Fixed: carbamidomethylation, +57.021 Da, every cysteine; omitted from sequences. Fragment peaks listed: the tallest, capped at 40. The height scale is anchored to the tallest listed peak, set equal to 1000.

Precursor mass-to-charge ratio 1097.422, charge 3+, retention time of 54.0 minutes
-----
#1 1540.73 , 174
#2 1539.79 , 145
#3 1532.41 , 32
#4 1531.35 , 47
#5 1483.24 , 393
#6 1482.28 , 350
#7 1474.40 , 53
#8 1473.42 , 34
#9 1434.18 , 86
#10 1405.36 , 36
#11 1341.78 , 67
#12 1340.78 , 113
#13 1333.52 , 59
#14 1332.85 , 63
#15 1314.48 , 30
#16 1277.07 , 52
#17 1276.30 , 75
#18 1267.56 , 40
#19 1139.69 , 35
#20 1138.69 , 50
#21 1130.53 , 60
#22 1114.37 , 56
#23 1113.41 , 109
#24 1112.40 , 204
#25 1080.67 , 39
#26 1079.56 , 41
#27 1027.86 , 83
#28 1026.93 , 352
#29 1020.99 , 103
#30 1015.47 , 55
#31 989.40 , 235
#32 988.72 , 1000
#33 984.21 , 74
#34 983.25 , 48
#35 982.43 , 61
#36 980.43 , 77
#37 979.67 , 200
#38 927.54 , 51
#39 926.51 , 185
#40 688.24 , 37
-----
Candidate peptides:
- LVDPGEECDCGTPKECESDPCCEGTTCK | 0.90
Mods: only the fixed ones
Explained intensity: 59%
Cleavages seen: 8 of 27
Source protein: ADAM metallopeptidase domain 9 (ADAM9, A0A8C0N948)
Location: 440-467
Species: Canis lupus
Residues whose order the peaks leave open: L1-V2, P4-G5, C8-T12, P13-E17, S18-D19, P20-K28
Labelled peaks:
- y16²⁺, 979.67
- y25³⁺ or b17²⁺, 988.72
- y17-H2O²⁺ or y26-H2O³⁺, 1020.99
- y26³⁺, 1026.93
- y9, 1112.40
- y9 iso1, 1113.41
- y21²⁺, 1276.30
- y11, 1314.48
- b12, 1333.52
- y22²⁺, 1340.78
- y23²⁺, 1405.36
- y25²⁺, 1482.28
- y26²⁺, 1539.79
- b14-H2O, 1540.73

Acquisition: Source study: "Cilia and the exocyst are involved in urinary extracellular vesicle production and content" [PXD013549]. Sample origin: Canis lupus familiaris. Sample details: strain: MDCK; material: extracellular vesicles from conditioned medium; medium: MEM with 5% exosome-depleted FBS; extract: ultracentrifugation pellet, tryptic digest. Digestion protease: trypsin. Run on LTQ Orbitrap Elite. MS2 resolution: low (0.5 m/z tolerance).